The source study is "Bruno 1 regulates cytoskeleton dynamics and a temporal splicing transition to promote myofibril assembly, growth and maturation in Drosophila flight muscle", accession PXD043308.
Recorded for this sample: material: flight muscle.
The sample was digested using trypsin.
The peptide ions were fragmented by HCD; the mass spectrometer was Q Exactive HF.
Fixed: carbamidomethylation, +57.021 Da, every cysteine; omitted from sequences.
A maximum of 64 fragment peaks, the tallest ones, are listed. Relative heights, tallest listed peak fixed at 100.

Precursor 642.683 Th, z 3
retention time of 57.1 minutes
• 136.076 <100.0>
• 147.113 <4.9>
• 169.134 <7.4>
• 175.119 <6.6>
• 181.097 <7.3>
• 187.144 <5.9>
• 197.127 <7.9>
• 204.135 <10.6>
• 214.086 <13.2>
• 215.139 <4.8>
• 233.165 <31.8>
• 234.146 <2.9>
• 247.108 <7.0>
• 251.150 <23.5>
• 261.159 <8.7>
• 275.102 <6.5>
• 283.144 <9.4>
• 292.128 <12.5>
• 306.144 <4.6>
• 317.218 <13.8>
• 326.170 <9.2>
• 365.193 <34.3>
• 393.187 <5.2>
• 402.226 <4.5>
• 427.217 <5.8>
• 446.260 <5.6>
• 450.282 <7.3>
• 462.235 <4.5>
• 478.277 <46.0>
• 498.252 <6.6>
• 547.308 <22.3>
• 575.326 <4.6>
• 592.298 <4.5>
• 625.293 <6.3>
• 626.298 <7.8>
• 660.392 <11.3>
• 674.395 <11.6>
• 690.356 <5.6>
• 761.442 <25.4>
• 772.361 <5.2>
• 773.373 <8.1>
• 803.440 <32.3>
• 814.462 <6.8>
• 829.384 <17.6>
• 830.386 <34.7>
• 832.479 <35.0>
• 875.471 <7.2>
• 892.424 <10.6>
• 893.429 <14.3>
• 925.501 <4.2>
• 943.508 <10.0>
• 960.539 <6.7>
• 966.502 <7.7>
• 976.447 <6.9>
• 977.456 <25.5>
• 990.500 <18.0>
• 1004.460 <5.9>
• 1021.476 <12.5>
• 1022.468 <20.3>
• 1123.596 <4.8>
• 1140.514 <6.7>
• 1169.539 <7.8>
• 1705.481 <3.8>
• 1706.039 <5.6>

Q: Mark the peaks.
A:
y1 +K	147.113
y2 +G	204.135
y3 +L	317.218
y4 +E	446.260
y5 +T	547.308
y6 +L	660.392
y7 +T	761.442
y8 +A	832.479
y9 +Q	960.539
y10 +Y	1123.596
b2 +LH	251.150
b3 +N	365.193
b4 +I	478.277
b5 +P	575.326
b6 +V	674.395
b7 +E	803.440
b7++	402.226
b8 +Y	966.502
y8-H2O	814.462
y9-NH3	943.508
a4	450.282
internal PV-CO	169.134
internal TL-CO	187.144
internal PV	197.127
internal TL	215.139
internal YQ	292.128
internal PVE	326.170
imm Y	136.076

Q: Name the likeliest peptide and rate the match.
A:
1. LHNIPVEYQATLTELGK (99%)

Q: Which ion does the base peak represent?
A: Peak m/z 136.076 -> imm Y: the immonium ion of tyrosine.

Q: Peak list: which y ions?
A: y1, y2, y3, y4, y5, y6, y7, y8, y9 and y10.

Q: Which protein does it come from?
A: GH07821p (mRpS22, Q9VAY9), residues 281 to 297.

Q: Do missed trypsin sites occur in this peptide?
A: None present.